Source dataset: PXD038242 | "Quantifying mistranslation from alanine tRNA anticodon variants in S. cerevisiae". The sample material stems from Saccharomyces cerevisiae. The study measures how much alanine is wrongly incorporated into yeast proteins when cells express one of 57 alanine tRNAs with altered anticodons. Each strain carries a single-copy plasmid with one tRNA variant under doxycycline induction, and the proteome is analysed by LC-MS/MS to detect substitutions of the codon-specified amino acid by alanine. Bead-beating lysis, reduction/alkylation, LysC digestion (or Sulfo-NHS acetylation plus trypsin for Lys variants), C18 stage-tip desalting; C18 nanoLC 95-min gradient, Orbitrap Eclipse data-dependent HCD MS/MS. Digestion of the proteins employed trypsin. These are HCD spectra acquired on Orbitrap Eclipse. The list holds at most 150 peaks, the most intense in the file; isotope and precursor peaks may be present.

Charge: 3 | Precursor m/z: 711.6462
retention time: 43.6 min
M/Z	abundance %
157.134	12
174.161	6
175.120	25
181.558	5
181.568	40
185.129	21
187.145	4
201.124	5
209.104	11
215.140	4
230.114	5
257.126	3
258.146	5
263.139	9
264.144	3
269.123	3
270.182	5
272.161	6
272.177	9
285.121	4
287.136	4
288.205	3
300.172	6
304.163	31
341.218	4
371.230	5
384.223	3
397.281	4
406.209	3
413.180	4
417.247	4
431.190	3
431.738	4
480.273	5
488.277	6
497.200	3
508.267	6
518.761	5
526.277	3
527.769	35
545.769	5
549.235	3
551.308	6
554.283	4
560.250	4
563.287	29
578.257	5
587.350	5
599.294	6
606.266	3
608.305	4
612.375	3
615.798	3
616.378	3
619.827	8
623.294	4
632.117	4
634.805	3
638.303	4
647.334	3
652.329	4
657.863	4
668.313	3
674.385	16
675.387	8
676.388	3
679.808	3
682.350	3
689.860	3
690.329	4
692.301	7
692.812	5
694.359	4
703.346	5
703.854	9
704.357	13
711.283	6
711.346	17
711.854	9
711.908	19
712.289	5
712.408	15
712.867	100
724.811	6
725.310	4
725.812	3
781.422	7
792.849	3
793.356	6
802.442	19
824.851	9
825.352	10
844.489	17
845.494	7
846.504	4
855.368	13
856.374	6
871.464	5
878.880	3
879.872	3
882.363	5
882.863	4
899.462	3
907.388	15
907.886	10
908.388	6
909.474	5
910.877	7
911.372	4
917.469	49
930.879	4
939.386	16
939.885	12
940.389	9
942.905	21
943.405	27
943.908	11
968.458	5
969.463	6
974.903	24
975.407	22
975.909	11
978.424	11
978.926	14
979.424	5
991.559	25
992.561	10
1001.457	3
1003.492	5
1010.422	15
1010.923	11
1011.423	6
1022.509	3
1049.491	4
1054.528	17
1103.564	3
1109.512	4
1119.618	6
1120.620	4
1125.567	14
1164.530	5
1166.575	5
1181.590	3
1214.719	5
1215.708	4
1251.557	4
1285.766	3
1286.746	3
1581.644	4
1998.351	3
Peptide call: IAAGGDAETM(ox)FSDRFEDER (99%)
Calculated mass: 2131.9117 Da | Backbone bonds with an ion: 10 of 18 | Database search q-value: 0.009 | Taxon: Saccharomyces cerevisiae | Order taken from the database: A7-E8, T9-F15, E16-D17
What each peak is: 157.134: a2, 175.120: y1, 185.129: b2, 257.126: int(AAGG), 287.136: y2-NH3, 304.163: y2, 692.812: y11-CH4SO++, 724.811: y11++, 725.310: y11++ isotope, 725.812: y11++ 2nd isotope, 792.849: y13-CH4SO++, 793.356: b15++, 824.851: y13++, 825.352: y13++ isotope, 878.880: y15-CH4SO++, 882.363: y14++, 882.863: y14++ isotope, 907.388: y16-CH4SO++, 907.886: y16-CH4SO++ isotope, 908.388: y16-CH4SO++ 2nd isotope, 910.877: y15++, 911.372: y15++ isotope, 930.879: y16-NH3++, 939.386: y16++, 939.885: y16++ isotope, 940.389: y16++ 2nd isotope, 942.905: y17-CH4SO++, 943.405: y17-CH4SO++ isotope, 943.908: y17-CH4SO++ 2nd isotope, 974.903: y17++, 975.407: y17++ isotope, 975.909: y17++ 2nd isotope, 978.424: y18-CH4SO++, 978.926: y18-CH4SO++ isotope, 979.424: y18-CH4SO++ 2nd isotope, 1010.422: y18++, 1010.923: y18++ isotope, 1011.423: y18++ 2nd isotope